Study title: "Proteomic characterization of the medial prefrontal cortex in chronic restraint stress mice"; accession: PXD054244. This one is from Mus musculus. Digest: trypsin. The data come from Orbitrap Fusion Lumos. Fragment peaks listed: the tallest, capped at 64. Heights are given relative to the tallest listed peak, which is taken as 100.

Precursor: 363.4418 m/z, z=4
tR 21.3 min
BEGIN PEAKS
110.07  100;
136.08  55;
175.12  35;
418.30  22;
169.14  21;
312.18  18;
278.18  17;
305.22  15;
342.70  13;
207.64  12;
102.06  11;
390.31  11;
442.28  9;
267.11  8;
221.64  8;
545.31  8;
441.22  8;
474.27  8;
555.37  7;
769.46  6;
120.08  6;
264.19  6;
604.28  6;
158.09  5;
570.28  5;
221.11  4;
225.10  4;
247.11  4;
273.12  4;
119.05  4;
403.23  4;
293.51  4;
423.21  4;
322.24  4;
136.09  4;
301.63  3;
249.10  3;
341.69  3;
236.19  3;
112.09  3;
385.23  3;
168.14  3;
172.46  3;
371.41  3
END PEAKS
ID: [TMTpro]-IHEYYEHR [99%]
Modified residues: a TMTpro tag on the N-terminus; Elemental formula: C60[13C]7H96N16[15N]2O18; Theoretical neutral mass: 1449.7326 Da; Intensity explained: 70%; Bond coverage: 7 of 7; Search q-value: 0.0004; Protein match: Potassium/sodium hyperpolarization-activated cyclic nucleotide-gated channel 3 (Hcn3, O88705); Species: Mus musculus; Measured neutral mass: 1449.738 Da; Order taken from the database: none
Fragment matches: 175.12 [y1] | 312.18 [y2] | 441.22 [y3] | 604.28 [y4] | 418.30 [b1] | 555.37 [b2] | 278.18 [b2^2+] | 342.70 [b3^2+] | 158.09 [y1-NH3] | 423.21 [y3-H2O] | 390.31 [a1] | 249.10 [internal HE-H2O] | 267.11 [internal HE] | 102.06 [imm(E)] | 110.07 [imm(H)] | 112.09 [imm(R-NH3)] | 136.08 [imm(Y)] | 305.22 [cleaved tag]